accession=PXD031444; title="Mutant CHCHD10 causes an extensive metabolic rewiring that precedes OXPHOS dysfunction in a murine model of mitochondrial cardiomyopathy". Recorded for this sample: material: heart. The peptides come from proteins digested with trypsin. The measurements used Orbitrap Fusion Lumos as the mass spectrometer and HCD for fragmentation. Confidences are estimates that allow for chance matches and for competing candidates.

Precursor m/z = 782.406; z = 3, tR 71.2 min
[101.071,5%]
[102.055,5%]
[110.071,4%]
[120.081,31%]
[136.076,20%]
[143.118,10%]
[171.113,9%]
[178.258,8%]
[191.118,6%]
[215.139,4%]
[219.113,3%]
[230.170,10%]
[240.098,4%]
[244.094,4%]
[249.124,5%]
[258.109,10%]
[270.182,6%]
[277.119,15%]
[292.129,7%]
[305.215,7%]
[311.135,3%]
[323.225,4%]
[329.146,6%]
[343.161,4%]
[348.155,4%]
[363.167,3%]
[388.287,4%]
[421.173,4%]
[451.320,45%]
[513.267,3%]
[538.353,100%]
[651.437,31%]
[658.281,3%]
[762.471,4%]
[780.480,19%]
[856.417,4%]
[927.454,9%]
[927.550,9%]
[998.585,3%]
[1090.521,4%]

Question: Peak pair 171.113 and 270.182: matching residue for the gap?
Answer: The spacing comes out at 99.069. That corresponds to valine (V), residue mass 99.068.

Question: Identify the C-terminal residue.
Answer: Lysine, i.e. K.

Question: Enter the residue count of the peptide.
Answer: Peptide length = 18 residues.

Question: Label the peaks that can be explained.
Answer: y1+ +K[TMTpro] = 451.320 | y2+ +S = 538.353 | y3+ +I = 651.437 | y4+ +E = 780.480 | y5+ +F = 927.550 | y6+ +A = 998.585 | b2+ +GI = 171.113 | b3+ +V = 270.182 | b5+ +DQ = 513.267 | b8+ +SQQ = 856.417 | b9+ +A = 927.454 | b10+ +Y = 1090.521 | y4-H2O+ = 762.471 | a2+ = 143.118 | int. AF-CO = 191.118 | int. AF = 219.113 | int. QE-H2O = 240.098 | int. DQ = 244.094 | int. FE-CO = 249.124 | int. QE = 258.109 | int. FE = 277.119 | int. YQ = 292.129 | int. QEA-H2O = 311.135 | int. QEA = 329.146 | int. VDQ = 343.161 | int. EAF = 348.155 | int. QAY = 363.167 | int. YQE = 421.173 | immonium Q = 101.071 | immonium E = 102.055 | immonium F = 120.081 | immonium Y = 136.076 | cleaved tag = 305.215

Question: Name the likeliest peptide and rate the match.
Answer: GIVDQSQQAYQEAFEISK[TMTpro]
Reliability: 99%
Runners-up: none close

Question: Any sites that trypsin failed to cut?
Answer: Missed cleavages: none.

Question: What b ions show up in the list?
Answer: b2, b3, b5, b8, b9 and b10.

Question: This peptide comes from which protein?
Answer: 14-3-3 protein zeta/delta (Ywhaz, P63101), residues 140 to 157.

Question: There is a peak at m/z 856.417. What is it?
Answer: The ion at m/z 856.417 is b8+, corresponding to the first 8 residues (GIVDQSQQ), charge 1+.